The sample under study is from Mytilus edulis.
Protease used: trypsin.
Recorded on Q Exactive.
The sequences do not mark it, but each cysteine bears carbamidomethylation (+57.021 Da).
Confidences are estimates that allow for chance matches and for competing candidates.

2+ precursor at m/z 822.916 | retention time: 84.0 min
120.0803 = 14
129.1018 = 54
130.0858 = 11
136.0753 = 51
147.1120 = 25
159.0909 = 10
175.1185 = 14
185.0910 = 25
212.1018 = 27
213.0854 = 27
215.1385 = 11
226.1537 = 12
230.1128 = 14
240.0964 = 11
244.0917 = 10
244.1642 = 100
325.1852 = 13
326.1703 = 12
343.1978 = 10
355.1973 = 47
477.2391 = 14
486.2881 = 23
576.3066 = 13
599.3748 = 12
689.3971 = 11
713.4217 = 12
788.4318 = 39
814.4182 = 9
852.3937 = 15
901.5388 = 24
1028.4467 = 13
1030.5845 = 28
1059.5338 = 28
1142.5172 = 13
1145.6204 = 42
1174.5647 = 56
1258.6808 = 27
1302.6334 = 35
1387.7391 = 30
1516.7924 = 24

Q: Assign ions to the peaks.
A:
| m/z | ion |
|---|---|
| 129.1018 | y_1-18 |
| 130.0858 | y_1-17 |
| 147.1120 | y_1 |
| 212.1018 | b_2-18 |
| 213.0854 | b_2-17 |
| 215.1385 | internal TL |
| 226.1537 | y_2-18 |
| 230.1128 | b_2 |
| 244.0917 | internal QD |
| 244.1642 | y_2 |
| 325.1852 | b_3-18 |
| 326.1703 | b_3-17 |
| 343.1978 | b_3 |
| 355.1973 | y_3-18 |
| 486.2881 | y_4 |
| 599.3748 | y_5 |
| 713.4217 | y_6 |
| 814.4182 | precursor-17^2 |
| 1028.4467 | b_9-18 |
| 1059.5338 | y_9 |
| 1142.5172 | b_10-17 |
| 1174.5647 | y_10 |
| 1302.6334 | y_11 |
| 1516.7924 | y_13 |

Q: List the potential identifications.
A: QTLQDSCVNILEPK
Confidence: almost certain

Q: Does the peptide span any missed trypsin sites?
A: The peptide contains none.

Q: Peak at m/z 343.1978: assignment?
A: The annotation at m/z 343.1978 is b_3, which stands for the first 3 residues (QTL), charge 1+.

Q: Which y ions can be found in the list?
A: y1, y2, y4, y5, y6, y9, y10, y11 and y13.